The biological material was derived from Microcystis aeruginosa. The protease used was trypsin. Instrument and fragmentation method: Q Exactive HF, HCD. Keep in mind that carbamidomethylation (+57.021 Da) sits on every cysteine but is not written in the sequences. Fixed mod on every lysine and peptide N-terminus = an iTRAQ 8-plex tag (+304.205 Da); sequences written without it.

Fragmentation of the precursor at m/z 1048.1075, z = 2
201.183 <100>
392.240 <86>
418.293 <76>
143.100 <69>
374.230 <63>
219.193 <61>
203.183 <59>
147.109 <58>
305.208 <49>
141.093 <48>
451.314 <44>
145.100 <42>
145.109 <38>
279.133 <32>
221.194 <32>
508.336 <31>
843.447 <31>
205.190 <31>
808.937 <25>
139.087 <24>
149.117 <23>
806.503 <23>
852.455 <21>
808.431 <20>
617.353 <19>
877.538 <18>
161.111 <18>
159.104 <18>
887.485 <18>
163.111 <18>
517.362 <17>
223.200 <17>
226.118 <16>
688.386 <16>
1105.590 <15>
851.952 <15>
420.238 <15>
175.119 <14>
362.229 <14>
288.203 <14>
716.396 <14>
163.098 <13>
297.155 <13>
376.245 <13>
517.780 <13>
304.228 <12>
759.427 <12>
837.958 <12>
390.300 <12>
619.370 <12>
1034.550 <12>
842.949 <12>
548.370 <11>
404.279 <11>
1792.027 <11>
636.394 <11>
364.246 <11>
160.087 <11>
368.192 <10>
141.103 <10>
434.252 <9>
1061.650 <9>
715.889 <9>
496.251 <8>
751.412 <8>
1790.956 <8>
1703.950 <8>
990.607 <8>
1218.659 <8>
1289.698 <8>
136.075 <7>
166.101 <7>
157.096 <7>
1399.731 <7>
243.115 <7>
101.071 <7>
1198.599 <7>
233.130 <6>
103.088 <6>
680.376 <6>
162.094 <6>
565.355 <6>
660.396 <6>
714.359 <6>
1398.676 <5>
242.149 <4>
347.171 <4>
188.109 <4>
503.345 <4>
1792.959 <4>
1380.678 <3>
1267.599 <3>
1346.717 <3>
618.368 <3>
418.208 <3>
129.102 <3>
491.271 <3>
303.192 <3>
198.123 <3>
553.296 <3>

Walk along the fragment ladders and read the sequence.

Precursor: m/z 1048.1075; charge: 2+; neutral mass: 2094.200 Da.

Reading the y ions from the C-terminus, with water plus a proton (19.018) as the start:
y1 451.314: +432.296 = K(+304.21)
y2 508.336: +57.022 = G
y3 636.394: +128.058 = Q
y5 806.503: +170.109 = a mass that would fit A + V, or G + L/I
y6 877.538: +71.035 = A
y7 990.607: +113.069 = L/I
y8 1061.650: +71.043 = A
y? 1703.950: +642.300 = a gap (residues unknown)
The whole peptide (MH+) lies 391.26 above the last y ion, matching S with the terminal +304.21

Start at 1.007 (a proton) and follow the b series from the N-terminus:
b1 392.240: +391.233 = S with the terminal +304.21
b3 617.353: +225.113 = a mass that would fit P + Q
b4 688.386: +71.033 = A
b5 759.427: +71.041 = A
b6 887.485: +128.058 = Q
b7 1034.550: +147.065 = F
b8 1105.590: +71.040 = A
b9 1218.659: +113.069 = L/I
b10 1289.698: +71.039 = A
b11 1346.717: +57.019 = G

The complement of y 636.394 lies 113.10 from b 1346.717: L/I

Result: S[225.113 Da]AAQFALAGLQGK, incomplete where a mass is shown. I and L are not distinguished.

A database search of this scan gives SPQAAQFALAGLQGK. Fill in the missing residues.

- PQ: calculated 225.111, observed 225.113
Whole peptide: calculated 2094.205 Da, measured 2094.200.

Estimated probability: 99%
Ion assignments: 451.314 = y1, 508.336 = y2, 636.394 = y3, 806.503 = y5, 877.538 = y6, 990.607 = y7, 1061.650 = y8, 1703.950 = y14, 392.240 = b1, 617.353 = b3, 688.386 = b4, 759.427 = b5, 887.485 = b6, 1034.550 = b7, 1105.590 = b8, 1218.659 = b9, 1289.698 = b10, 1346.717 = b11, 619.370 = y3-NH3, 364.246 = a1, 660.396 = a4, 242.149 = internal LAG, 297.155 = internal PQA, 347.171 = internal AQF, 368.192 = internal PQAA, 418.208 = internal AAQF, 496.251 = internal PQAAQ, 101.071 = immonium Q, 305.208 = whole tag